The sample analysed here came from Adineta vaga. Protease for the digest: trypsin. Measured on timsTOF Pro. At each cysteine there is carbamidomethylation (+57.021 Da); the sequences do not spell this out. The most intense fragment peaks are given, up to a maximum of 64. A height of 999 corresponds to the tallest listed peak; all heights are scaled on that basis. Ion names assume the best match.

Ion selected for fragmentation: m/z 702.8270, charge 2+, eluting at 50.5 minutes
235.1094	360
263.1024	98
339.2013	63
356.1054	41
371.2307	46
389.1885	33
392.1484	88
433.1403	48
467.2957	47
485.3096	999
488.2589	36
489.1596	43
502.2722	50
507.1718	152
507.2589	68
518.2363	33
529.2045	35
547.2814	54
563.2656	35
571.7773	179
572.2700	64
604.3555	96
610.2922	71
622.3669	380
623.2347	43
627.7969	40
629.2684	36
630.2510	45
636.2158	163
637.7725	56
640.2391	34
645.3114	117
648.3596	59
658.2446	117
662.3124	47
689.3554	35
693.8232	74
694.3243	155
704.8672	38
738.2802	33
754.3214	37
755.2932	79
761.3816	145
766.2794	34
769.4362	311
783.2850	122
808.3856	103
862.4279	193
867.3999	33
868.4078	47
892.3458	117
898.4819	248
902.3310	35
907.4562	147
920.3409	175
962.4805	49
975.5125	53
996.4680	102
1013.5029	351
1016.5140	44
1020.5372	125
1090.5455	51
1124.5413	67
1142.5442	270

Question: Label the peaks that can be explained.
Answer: 485.3096 (y4); 622.3669 (y5 +H); 769.4362 (y6 +F); 898.4819 (y7 +E); 1013.5029 (y8 +D); 507.2589 (y8^2); 1142.5442 (y9 +E); 571.7773 (y9^2); 645.3114 (y10^2 +F); 263.1024 (b2 +DF); 392.1484 (b3 +E); 507.1718 (b4 +D); 636.2158 (b5 +E); 783.2850 (b6 +F); 920.3409 (b7 +H); 371.2307 (y3-17); 467.2957 (y4-18); 996.4680 (y8-17); 1124.5413 (y9-18); 563.2656 (y9-17^2); 489.1596 (b4-18); 902.3310 (b7-18); 235.1094 (a2); 755.2932 (a6); 892.3458 (a7); 693.8232 (prec-18^2); 339.2013 (int(PQL)); 529.2045 (int(DEFH))

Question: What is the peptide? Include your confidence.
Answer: DFEDEFHPQLK
Estimated confidence: near certain

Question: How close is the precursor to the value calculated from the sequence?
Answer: The calculated value is m/z 702.8251, and the resulting error is +2.6 ppm.